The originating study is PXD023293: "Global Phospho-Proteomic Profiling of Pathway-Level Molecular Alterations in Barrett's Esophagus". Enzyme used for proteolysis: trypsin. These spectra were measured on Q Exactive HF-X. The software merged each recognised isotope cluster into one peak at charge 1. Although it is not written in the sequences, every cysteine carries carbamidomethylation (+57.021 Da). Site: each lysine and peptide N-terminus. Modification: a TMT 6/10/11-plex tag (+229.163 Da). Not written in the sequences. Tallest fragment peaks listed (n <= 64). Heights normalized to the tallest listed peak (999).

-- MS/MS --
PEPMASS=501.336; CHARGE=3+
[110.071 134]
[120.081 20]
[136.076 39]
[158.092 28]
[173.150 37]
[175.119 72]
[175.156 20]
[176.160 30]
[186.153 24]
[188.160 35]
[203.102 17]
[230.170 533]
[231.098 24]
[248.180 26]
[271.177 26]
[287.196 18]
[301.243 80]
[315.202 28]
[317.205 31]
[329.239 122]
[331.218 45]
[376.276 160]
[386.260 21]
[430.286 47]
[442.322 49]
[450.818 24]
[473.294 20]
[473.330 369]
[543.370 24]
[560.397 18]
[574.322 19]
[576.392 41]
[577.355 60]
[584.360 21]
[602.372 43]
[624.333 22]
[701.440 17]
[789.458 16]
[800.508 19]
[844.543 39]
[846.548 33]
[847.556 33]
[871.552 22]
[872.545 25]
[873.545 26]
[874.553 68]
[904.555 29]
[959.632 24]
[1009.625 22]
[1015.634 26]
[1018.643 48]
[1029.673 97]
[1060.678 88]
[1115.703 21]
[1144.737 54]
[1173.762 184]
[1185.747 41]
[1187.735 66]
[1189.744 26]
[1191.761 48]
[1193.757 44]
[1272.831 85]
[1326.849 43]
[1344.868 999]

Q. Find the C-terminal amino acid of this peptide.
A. Residue: lysine (K).

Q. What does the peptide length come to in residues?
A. 7 amino acid residues.

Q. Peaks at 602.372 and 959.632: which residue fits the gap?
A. The gap is 357.260, which matches lysine (K) with a TMT 6/10/11-plex tag, residue mass 357.258.

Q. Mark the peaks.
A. intact tag (230.170), a1 (301.243), b1 (329.239), y1 (376.276), b2 (442.322), b4++ (450.818), y2 (473.330), b3 (543.370), y3-H2O (584.360), y3 (602.372), internal-LTKE (701.440), y4 (959.632), b5 (1029.673), y5 (1060.678), y6 (1173.762)

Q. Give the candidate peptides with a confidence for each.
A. VLTKEPK
Est. probability: 99%

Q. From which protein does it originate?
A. Cullin-3 (CUL3, Q13618), residues 643 to 649.

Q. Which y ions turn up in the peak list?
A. y1, y2, y3, y4, y5 and y6.

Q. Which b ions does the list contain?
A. b1, b2, b3, b4 and b5.

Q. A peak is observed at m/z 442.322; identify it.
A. The peak at m/z 442.322 is assigned to b2, which represents the first 2 residues (VL), charge 1+.